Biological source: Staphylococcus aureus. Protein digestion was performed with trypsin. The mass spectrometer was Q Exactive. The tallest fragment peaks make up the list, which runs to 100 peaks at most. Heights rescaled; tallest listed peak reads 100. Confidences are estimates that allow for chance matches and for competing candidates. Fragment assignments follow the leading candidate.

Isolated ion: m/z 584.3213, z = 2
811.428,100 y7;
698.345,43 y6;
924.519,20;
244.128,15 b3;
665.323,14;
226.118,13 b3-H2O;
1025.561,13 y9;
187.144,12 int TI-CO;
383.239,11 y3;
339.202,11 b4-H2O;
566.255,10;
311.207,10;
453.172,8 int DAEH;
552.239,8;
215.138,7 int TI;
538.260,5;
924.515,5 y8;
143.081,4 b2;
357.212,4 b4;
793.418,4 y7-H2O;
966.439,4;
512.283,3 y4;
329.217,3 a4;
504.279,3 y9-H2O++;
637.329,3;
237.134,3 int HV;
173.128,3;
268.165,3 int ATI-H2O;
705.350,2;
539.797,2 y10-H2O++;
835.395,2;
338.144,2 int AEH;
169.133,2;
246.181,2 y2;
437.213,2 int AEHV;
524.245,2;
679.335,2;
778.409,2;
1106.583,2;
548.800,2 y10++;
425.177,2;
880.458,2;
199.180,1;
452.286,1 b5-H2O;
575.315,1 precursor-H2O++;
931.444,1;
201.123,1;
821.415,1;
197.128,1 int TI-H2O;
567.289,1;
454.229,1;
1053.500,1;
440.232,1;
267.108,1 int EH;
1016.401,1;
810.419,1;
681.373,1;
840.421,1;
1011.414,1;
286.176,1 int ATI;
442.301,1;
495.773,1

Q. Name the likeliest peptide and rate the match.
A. AATIIDAEHVK
Conf.: 99%